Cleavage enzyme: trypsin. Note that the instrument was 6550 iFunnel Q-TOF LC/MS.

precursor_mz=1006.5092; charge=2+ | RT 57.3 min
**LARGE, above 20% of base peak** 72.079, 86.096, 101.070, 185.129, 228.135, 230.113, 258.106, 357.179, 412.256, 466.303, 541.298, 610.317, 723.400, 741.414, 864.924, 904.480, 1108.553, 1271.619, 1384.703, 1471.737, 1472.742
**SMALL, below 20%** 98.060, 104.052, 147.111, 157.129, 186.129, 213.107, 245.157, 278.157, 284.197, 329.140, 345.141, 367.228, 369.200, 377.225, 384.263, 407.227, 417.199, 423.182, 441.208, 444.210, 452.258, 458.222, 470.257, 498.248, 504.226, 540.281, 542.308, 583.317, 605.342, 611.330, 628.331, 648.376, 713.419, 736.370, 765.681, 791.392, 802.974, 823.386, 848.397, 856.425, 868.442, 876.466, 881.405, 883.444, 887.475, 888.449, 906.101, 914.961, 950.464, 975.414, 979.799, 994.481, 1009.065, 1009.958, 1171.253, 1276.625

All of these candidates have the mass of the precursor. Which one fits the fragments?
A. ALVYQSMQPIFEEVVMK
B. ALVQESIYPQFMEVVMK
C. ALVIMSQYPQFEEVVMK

Choice B (ALVQESIYPQFMEVVMK).

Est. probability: 0.99
Matched peaks:
| m/z | ion |
|---|---|
| 72.079 | V immonium |
| 86.096 | L/I immonium |
| 101.070 | Q immonium |
| 104.052 | M immonium |
| 147.111 | y_1 |
| 185.129 | b_2 |
| 228.135 | int. VQ |
| 278.157 | y_2 |
| 284.197 | b_3 |
| 345.141 | int. QES |
| 357.179 | int. VQE |
| 377.225 | y_3 |
| 384.263 | a_4 |
| 412.256 | b_4 |
| 444.210 | int. VQES |
| 504.226 | int. PQFM |
| 541.298 | b_5 |
| 610.317 | b_6-H2O |
| 628.331 | b_6 |
| 713.419 | a_7 |
| 723.400 | b_7-H2O |
| 736.370 | y_6 |
| 741.414 | b_7 |
| 864.924 | y_14^2 |
| 883.444 | y_7 |
| 904.480 | b_8 |
| 994.481 | y_8-NH3 |
| 1108.553 | y_9 |
| 1271.619 | y_10 |
| 1384.703 | y_11 |
| 1471.737 | y_12 |
| 1472.742 | y_12+i |